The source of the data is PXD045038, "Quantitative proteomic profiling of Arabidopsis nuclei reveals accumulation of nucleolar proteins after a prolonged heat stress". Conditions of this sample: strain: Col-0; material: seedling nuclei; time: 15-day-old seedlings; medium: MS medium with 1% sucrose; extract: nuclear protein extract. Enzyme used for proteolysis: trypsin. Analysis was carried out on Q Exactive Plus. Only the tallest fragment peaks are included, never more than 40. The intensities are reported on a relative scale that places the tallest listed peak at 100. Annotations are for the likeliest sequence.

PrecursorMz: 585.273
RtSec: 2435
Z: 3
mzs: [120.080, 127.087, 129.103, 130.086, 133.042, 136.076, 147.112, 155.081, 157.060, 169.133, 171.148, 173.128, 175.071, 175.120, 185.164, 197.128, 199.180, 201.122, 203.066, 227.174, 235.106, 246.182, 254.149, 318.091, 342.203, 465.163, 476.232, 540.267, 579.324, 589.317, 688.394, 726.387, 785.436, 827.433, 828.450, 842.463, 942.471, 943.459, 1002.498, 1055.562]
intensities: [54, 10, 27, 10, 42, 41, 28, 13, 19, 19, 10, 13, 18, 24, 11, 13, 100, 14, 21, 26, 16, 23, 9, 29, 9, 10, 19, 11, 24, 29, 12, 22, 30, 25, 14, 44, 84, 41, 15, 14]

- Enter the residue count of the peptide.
  It has 16 residues.

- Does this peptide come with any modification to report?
  Yes, the following: carbamidomethylation on C8.

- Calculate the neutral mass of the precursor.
  1752.797 Da. Working: subtract the proton mass 1.00728 from the m/z, then multiply by 3.

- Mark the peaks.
  120.080 immonium F, 129.103 y1-H2O, 130.086 y1-NH3, 133.042 immonium C(cam), 147.112 y1, 175.071 a2, 203.066 b2, 246.182 y2, 254.149 int(GPV), 318.091 b3, 465.163 b4, 476.232 y4, 540.267 int(PVIDD), 589.317 y5, 688.394 y6, 785.436 y7, 842.463 y8, 1002.498 y9

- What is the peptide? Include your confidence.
  SDDFSSLC(cam)GPVIDDVK, probability 99%

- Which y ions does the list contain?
  y1, y2, y4, y5, y6, y7, y8 and y9.

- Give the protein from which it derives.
  Protein DUF642 L-GALACTONO-1,4-LACTONE-RESPONSIVE GENE 2 (DGR2, Q94F20), residues 347 to 362; number of other genes with the same peptide: 3.